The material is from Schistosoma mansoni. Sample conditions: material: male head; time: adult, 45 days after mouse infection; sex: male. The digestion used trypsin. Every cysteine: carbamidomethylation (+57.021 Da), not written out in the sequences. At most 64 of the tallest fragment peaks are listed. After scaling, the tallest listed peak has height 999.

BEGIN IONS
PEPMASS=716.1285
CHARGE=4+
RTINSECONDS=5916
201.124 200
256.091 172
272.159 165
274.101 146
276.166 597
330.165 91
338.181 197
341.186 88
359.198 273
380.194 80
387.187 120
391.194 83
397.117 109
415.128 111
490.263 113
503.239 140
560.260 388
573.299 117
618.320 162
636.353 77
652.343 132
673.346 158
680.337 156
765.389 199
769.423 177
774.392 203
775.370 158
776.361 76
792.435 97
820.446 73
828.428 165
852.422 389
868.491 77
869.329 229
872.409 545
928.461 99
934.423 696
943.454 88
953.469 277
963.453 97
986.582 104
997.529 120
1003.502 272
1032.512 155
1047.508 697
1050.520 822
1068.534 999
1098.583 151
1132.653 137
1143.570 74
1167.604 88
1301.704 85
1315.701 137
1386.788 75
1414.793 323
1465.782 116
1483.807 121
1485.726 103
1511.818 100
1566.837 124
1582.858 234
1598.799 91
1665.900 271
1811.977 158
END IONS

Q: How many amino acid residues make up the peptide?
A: It has 27 residues.

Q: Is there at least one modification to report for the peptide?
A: No, none.

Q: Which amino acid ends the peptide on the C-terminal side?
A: Arginine, symbol R.

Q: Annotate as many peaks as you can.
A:
276.166	y2
391.194	y3
490.263	y4
618.320	y5
765.389	y6
852.422	y7
953.469	y8
1050.520	y9
201.124	b2
387.187	b4
680.337	b7
1301.704	b13
1414.793	b14
1511.818	b15
1582.858	b16
1811.977	b18
1032.512	y9-H2O
380.194	b8-H2O++
1665.900	b17-H2O
652.343	a7
1386.788	a14

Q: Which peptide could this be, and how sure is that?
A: VTGEGVHPTRPLGLPATQPTSFQVDTR
Conf.: confident, 99%